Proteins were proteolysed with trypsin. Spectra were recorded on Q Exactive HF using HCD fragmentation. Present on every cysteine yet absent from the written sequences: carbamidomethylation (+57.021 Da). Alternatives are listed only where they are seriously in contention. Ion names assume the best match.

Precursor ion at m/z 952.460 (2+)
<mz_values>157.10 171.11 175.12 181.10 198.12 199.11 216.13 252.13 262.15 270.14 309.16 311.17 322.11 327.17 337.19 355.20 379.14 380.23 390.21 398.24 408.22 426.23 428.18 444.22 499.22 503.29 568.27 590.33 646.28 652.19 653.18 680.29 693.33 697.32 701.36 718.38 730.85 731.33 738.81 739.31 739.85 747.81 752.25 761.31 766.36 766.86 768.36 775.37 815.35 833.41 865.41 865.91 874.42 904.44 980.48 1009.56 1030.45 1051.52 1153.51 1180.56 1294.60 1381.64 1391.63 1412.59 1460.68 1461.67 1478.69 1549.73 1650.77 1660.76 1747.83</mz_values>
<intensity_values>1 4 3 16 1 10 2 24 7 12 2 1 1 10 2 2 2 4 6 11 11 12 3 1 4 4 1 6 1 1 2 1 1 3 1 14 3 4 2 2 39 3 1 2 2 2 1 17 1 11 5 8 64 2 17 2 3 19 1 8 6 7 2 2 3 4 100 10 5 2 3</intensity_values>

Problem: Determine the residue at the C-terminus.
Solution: Arginine [R].

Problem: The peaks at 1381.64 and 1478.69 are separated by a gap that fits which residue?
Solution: The distance between the peaks is 97.05, which fits the residue mass of proline (P), 97.05.

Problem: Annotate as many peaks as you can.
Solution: [(175.12, "y1"), (262.15, "y2"), (390.21, "y3"), (503.29, "y4"), (590.33, "y5"), (718.38, "y6"), (833.41, "y7"), (980.48, "y8"), (1051.52, "y9"), (1180.56, "y10"), (1294.60, "y11"), (1381.64, "y12"), (1478.69, "y13"), (739.85, "y13^2"), (1549.73, "y14"), (775.37, "y14^2"), (1650.77, "y15"), (1747.83, "y16"), (874.42, "y16^2"), (157.10, "b2"), (355.20, "b4"), (426.23, "b5"), (701.36, "y6-17"), (1460.68, "y13-18"), (1461.67, "y13-17"), (730.85, "y13-18^2"), (731.33, "y13-17^2"), (766.36, "y14-18^2"), (766.86, "y14-17^2"), (865.41, "y16-18^2"), (865.91, "y16-17^2"), (337.19, "b4-18"), (408.22, "b5-18"), (398.24, "a5"), (171.11, "PT-28 internal"), (181.10, "PT-18 internal"), (199.11, "PT internal"), (252.13, "PTA-18 internal"), (270.14, "PTA internal"), (428.18, "PSNE internal"), (499.22, "PSNEA internal"), (568.27, "PTAPSN internal"), (646.28, "PSNEAF internal")]

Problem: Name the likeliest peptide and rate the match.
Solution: GVPTAPSNEAFDQSLQSR (prob. 0.99)

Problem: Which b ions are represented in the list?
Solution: b2, b4 and b5.

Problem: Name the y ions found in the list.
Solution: y1, y2, y3, y4, y5, y6, y7, y8, y9, y10, y11, y12, y13, y14, y15 and y16.

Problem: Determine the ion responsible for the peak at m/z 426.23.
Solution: m/z 426.23 corresponds to b5, i.e. the first 5 residues (GVPTA), charge 1+.

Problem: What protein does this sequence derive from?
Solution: Slr0065 protein (slr0065, Q55157), residues 148 to 165.